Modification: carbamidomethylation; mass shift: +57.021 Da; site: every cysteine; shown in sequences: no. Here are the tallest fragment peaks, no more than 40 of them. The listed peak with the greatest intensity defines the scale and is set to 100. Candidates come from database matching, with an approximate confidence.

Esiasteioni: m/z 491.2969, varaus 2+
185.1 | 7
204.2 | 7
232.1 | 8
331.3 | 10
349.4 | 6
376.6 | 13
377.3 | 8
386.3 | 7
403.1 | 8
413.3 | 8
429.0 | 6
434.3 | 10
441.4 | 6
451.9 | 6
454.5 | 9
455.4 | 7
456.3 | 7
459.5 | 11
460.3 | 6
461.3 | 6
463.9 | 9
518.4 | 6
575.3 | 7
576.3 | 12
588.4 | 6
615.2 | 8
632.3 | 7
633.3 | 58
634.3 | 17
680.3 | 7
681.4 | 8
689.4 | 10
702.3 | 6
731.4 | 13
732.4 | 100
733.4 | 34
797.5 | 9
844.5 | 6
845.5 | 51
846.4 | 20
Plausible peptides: {"K[Label:13C(6)15N(2)]LVGYLDR[Label:13C(6)15N(4)]": "99%"}
Calculated monoisotopic mass: 980.5774 Da | Error: +1.9 ppm | Explained intensity: 62% | Backbone bonds with an ion: 6 of 7 | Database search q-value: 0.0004 | Protein match: Prosaposin (PSAP, P07602) | Location: 414-421 | Taxon: Homo sapiens | Order not shown by the fragments: L6-D7
Peak identities: 732.4 [y(6)], 633.3 [y(5)], 845.5 [y(7)], 733.4 [y(6) M+1], 846.4 [y(7) M+1], 634.3 [y(5) M+1], 576.3 [y(4)], 331.3 [b(3)-18], 797.5 [b(7)], 413.3 [y(3)], 232.1 [b(2)-18], 185.1 [y(1)], 349.4 [b(3)]

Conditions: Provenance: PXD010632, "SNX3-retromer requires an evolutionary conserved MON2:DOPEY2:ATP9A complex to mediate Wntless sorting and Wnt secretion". The sample analysed here came from Homo sapiens. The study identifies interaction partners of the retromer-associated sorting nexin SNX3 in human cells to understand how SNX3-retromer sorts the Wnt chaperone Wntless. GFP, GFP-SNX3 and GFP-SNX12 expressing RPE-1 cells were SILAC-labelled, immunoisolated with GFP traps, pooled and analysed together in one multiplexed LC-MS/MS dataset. Proteins were digested with trypsin. Run on LTQ Orbitrap Velos, fragmented with CID. MS2 resolution: low (0.5 m/z tolerance).